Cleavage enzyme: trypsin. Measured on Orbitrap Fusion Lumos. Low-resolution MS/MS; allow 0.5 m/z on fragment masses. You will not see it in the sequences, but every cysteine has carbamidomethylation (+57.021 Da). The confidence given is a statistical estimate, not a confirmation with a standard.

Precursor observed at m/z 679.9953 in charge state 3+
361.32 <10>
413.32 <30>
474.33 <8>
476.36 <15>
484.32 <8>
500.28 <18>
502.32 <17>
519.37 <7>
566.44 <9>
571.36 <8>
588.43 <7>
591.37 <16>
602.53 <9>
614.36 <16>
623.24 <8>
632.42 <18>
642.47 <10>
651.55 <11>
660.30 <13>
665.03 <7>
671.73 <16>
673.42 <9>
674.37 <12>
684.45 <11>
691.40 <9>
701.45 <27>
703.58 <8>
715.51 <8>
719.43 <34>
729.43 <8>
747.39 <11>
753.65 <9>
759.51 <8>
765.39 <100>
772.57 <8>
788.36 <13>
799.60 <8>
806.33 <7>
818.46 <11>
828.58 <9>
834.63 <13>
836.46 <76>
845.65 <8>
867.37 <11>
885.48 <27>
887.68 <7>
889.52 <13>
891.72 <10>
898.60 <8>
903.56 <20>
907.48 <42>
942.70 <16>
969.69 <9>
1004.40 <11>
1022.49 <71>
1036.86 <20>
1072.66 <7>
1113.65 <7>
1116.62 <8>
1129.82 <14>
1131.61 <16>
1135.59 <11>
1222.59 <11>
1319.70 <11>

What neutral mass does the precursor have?
2036.964 Da; that is (m/z − 1.00728) times 3.

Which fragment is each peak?
y3 at 361.32, y4 at 476.36, b5-NH3 at 502.32, b5 at 519.37, b11++ at 566.44, y5 at 591.37, b6-H2O at 614.36, b6 at 632.42, y13-H2O++ at 651.55, y13++ or y6-H2O at 660.30, p-H2O+++ at 674.37, a7 at 691.40, b7-H2O at 701.45, b15-H2O++ at 715.51, b7 at 719.43, y7-H2O at 747.39, y7 at 765.39, b8-NH3 at 799.60, y8-H2O at 818.46, y8 at 836.46, b9-H2O at 885.48, b9 at 903.56, y9 at 907.48, y10 at 1022.49, b11-H2O at 1113.65, b11 at 1131.61, y11 at 1135.59, y12 at 1222.59, y13 at 1319.70

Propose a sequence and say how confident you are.
QVSGFLSPSIDAASSDDSVR
P(correct): 0.99

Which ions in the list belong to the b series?
b5, b6, b7, b9 and b11.

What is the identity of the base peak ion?
For m/z 765.39, the assignment is y7: the last 7 residues (SSDDSVR), charge 1+.

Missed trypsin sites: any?
Missed sites: 0.